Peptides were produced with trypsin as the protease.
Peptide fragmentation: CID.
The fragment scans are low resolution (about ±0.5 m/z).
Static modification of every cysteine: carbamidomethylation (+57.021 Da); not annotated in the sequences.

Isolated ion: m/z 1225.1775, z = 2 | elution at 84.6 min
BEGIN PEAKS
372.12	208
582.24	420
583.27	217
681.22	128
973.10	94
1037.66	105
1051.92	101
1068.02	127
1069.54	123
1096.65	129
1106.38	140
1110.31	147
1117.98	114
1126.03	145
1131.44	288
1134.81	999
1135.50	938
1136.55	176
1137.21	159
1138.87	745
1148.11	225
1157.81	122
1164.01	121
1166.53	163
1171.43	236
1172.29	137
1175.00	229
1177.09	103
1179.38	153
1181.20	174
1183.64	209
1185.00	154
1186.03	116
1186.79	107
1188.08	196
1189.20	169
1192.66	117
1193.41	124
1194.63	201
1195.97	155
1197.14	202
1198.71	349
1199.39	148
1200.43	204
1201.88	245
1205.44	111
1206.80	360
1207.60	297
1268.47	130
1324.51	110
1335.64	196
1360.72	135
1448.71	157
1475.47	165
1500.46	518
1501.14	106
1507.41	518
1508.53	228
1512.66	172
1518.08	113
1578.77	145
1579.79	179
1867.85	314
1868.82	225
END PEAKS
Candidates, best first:
1. TSTQVALNWLIAQENVVPIPGAK: strong
Modified residues: none | Formula: C111H181N29O33 | Calculated monoisotopic mass: 2448.3377 Da | Share of listed intensity explained: 13% | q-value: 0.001 | Precursor neutral mass: 2448.340 Da
Fragment matches:
- 372.12: y4
- 582.24: y6 +PI
- 681.22: y7 +V
- 1335.64: y13
- 1448.71: y14 +L
- 1867.85: b17
- 1096.65: b10-H2O
- 1868.82: b17 M+1